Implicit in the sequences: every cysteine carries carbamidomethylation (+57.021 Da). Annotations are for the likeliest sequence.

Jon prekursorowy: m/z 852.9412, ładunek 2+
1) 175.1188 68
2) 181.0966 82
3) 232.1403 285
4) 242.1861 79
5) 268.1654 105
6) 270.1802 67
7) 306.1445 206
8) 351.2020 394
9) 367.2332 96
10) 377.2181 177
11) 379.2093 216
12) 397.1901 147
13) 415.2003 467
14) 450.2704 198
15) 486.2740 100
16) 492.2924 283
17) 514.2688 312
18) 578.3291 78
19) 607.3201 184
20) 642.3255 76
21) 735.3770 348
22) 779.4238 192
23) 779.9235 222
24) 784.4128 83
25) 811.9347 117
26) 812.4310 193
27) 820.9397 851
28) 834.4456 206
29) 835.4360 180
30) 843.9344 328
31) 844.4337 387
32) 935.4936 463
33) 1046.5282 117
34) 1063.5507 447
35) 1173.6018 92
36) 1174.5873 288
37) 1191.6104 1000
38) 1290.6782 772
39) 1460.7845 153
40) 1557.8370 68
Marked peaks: y1 (175.1188); b2-CH4SO (181.0966); y2 (232.1403); int(K[Acetyl]V-CO) (242.1861); int(PK[Acetyl]) (268.1654); int(K[Acetyl]V) (270.1802); b3-CH4SO (351.2020); int(PK[Acetyl]V) (367.2332); y3 (379.2093); b3-H2O (397.1901); b3 (415.2003); b4-CH4SO (450.2704); a4 (486.2740); y4 (492.2924); b4 (514.2688); b5-CH4SO (578.3291); y5 (607.3201); b5 (642.3255); y6 (735.3770); y13²⁺ (779.4238); y13²⁺ isotope (779.9235); precursor-CH4SO²⁺ (820.9397); y7 (834.4456); precursor-H2O²⁺ (843.9344); precursor-NH3²⁺ (844.4337); y8 (935.4936); y9-NH3 (1046.5282); y9 (1063.5507); y10-H2O (1173.6018); y10-NH3 (1174.5873); y10 (1191.6104); y11 (1290.6782); y12 (1460.7845); y13 (1557.8370)
Possible identities: {"M[Oxidation]PK[Acetyl]VQQTVQDLFGR": "fair, 75%", "[Acetyl]-M[Oxidation]PKVQQTVQDLFGR": "speculative, 25%"}
The peaks do not settle the modification site.
Protein: Stress-70 protein, mitochondrial (HSPA9, P38646); Organism: Homo sapiens

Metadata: Species sampled: Homo sapiens. The sample: run type: fraction series; strain: Jurkat; material: cell lysate; extract: ubiquitinated peptides (COFRADIC enrichment); method: Q Exactive. Cleaved with trypsin. Fragmentation = HCD.